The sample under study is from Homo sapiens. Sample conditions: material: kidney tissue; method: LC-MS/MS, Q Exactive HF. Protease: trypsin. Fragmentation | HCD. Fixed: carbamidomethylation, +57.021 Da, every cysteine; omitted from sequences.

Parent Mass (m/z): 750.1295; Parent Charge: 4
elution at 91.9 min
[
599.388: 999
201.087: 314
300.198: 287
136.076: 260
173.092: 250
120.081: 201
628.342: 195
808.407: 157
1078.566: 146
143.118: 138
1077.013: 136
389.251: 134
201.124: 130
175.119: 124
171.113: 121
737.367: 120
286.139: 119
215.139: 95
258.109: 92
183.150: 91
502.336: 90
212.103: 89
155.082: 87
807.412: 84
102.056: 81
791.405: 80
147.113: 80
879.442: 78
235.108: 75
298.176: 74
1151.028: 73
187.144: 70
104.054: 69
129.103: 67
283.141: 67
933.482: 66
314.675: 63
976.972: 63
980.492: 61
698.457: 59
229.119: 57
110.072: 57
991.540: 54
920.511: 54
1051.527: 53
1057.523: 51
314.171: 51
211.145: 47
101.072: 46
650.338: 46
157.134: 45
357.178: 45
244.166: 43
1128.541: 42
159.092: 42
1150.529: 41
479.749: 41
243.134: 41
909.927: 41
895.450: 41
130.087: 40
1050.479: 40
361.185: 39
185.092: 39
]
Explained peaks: 175.119 is y1, 389.251 is y3, 502.336 is y4, 599.388 is y5, 300.198 is y5(2+), 698.457 is y6, 1128.541 is y19(2+), 895.450 is y23(3+), 201.087 is b2, 314.171 is b3, 1077.013 is b19(2+), 1150.529 is b20(2+), 173.092 is a2, 183.150 is internal-PI-CO, 187.144 is internal-LT-CO, 211.145 is internal-PI, 215.139 is internal-LT, 243.134 is internal-EL, 258.109 is internal-EQ, 101.072 is immonium Q, 102.056 is immonium E, 104.054 is immonium M, 110.072 is immonium H, 159.092 is immonium W, 1151.028 is b20(2+)+i
Rank 1: AELTTLLEQWEKEHGSGQDM(+15.99)VPILTR (confidence 0.90)
Elemental formula: C130H209N35O44S | Mass error: -0.8 ppm | Share of listed intensity explained: 50% | Bond coverage: 9 of 25 | Species: Homo sapiens | Neutral mass: 2996.489 Da